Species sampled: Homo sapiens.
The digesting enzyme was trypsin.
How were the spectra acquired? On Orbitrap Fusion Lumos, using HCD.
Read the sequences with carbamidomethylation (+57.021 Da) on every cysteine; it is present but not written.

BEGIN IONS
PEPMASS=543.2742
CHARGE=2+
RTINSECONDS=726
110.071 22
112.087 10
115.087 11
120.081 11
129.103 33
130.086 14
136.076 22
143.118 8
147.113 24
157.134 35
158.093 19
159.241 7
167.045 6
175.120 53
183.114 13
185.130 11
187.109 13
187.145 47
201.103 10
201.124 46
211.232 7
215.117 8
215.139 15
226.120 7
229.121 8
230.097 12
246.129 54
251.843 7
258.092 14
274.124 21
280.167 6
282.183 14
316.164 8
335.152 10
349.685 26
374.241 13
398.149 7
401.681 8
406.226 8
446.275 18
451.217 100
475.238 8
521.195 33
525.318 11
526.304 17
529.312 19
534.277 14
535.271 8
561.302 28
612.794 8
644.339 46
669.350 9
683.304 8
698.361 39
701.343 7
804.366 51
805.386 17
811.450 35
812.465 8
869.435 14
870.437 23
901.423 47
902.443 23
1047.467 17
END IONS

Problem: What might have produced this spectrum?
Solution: ALPCDSARPV (prob. 0.99)

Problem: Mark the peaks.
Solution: 112.087 = imm. R-17, 157.134 = a2, 185.130 = b2, 215.139 = y2, 282.183 = b3, 451.217 = y8^2, 529.312 = y5, 534.277 = p-18^2, 644.339 = y6, 804.366 = y7, 901.423 = y8